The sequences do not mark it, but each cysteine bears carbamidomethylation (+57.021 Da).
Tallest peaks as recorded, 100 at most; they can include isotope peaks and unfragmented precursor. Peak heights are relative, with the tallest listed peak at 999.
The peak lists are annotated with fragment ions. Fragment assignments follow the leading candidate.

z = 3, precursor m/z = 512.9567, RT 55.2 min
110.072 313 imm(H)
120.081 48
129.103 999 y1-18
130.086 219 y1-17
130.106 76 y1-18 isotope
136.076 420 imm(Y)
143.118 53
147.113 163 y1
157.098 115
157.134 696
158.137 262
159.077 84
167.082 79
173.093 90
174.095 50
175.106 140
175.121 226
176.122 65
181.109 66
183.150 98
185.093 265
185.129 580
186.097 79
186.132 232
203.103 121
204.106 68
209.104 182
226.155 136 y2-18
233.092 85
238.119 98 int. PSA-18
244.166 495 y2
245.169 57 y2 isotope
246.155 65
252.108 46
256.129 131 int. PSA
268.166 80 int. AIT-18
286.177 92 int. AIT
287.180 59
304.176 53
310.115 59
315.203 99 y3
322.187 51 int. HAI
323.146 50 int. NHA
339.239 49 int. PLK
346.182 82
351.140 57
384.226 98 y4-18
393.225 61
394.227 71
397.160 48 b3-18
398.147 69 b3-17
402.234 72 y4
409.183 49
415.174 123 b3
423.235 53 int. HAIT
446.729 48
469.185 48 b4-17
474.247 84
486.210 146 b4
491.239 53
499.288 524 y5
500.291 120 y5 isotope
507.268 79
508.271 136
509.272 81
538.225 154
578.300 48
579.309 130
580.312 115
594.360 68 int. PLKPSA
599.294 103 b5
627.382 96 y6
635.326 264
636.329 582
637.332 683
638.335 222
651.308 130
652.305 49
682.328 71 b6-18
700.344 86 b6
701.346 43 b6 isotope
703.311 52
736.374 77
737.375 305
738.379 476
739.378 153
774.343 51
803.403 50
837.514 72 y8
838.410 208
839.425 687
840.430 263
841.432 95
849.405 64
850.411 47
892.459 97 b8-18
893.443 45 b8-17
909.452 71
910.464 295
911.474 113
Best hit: YNHAITPLKPSAPK
Chance of being right: 99%
Precursor mass error: +1.5 ppm
Cleavages seen: 10 of 13
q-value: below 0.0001
Observed mass: 1535.848 Da
Order not fixed by the main ion series: Y1-H3, P7-L8

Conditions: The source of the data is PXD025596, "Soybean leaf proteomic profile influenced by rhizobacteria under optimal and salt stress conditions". The origin of the sample is Glycine max. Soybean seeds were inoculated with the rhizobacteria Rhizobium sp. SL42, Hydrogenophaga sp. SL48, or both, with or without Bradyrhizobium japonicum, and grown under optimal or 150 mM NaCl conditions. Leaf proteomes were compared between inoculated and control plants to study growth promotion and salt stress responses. Experimental condition: material: leaf; setting: growth chamber, vermiculite; time: 28 days after planting. Proteins were subjected to digestion with trypsin. MS instrument: Q Exactive HF.